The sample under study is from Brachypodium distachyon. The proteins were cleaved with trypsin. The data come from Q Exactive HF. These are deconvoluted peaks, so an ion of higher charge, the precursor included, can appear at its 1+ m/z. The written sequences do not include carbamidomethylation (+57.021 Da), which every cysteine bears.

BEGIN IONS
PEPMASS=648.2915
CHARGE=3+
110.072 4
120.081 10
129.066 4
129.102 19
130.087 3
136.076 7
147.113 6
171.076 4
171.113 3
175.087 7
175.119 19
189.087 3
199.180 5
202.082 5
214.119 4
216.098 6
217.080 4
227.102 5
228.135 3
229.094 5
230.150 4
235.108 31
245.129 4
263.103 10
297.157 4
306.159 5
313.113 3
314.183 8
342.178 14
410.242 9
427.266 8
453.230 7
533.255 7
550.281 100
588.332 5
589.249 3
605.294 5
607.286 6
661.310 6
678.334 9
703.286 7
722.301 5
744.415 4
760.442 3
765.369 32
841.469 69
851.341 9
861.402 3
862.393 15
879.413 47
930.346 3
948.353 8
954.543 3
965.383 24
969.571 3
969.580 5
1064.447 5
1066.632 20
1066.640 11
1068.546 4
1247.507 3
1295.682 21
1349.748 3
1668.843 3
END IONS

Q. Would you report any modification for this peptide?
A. No, none.

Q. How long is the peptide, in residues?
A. The peptide is 16 residues long.

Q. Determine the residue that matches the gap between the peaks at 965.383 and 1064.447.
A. Measured gap 99.064 versus residue mass 99.068: a match to valine (V).

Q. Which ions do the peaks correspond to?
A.
  120.08 imm. F
  175.12 y(1)
  202.08 internal-NS
  214.12 internal-NV
  216.10 internal-SQ
  230.15 internal-TK
  235.11 a(2)
  245.13 internal-PF
  263.10 b(2)
  306.16 y(2)
  453.23 y(3)
  533.26 y(4)-NH3
  550.28 y(4)
  661.31 y(5)-NH3
  678.33 y(5)
  722.30 b(6)
  765.37 y(6)
  851.34 b(7)
  861.40 y(7)-H2O
  862.39 y(7)-NH3
  879.41 y(7)
  948.35 b(8)-NH3
  965.38 b(8)
  1064.45 b(9)
  1247.51 b(11)-H2O

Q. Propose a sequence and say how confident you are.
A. DFTKDDENVNSQPFMR
Reliability: 99%

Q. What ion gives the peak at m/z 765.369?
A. m/z 765.369 is assigned as y(6), that is, the last 6 residues (SQPFMR), charge 1+.

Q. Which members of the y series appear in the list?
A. y1, y2, y3, y4, y5, y6 and y7.